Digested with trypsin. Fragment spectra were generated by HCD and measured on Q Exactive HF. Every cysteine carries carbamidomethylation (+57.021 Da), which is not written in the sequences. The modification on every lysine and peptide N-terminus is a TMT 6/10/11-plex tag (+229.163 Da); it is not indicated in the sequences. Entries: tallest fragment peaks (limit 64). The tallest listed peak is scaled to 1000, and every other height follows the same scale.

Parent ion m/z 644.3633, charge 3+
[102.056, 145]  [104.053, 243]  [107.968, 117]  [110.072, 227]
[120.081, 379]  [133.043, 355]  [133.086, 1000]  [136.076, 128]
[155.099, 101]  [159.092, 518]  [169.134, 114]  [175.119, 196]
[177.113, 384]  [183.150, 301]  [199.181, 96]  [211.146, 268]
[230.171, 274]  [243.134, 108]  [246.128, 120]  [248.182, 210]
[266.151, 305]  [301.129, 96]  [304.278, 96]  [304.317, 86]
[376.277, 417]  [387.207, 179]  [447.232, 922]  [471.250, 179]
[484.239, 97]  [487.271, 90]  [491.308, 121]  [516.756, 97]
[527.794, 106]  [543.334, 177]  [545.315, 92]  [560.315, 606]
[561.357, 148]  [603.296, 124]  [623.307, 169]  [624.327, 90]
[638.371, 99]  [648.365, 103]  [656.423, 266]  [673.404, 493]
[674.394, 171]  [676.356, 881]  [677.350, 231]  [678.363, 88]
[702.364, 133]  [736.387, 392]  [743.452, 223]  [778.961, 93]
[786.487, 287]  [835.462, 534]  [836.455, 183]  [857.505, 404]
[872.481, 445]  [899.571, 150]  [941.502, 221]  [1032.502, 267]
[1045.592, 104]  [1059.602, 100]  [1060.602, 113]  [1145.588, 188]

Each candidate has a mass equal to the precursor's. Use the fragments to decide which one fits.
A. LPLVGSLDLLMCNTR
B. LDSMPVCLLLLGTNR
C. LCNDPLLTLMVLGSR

Option B, LDSMPVCLLLLGTNR. The b and y ions that match come to 1 for A, 12 for B and 1 for C.

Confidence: high
Peak annotations: 104.05 [imm(M)] | 133.04 [imm(C(cam))] | 175.12 [y(1)] | 230.17 [cleaved tag] | 387.21 [internal-CLL] | 447.23 [y(4)] | 545.32 [b(3)] | 560.32 [y(5)] | 648.37 [a(4)] | 673.40 [y(6)] | 676.36 [b(4)] | 786.49 [y(7)] | 872.48 [b(6)] | 899.57 [y(8)] | 1032.50 [b(7)] | 1059.60 [y(9)] | 1060.60 [y(9) isotope] | 1145.59 [b(8)]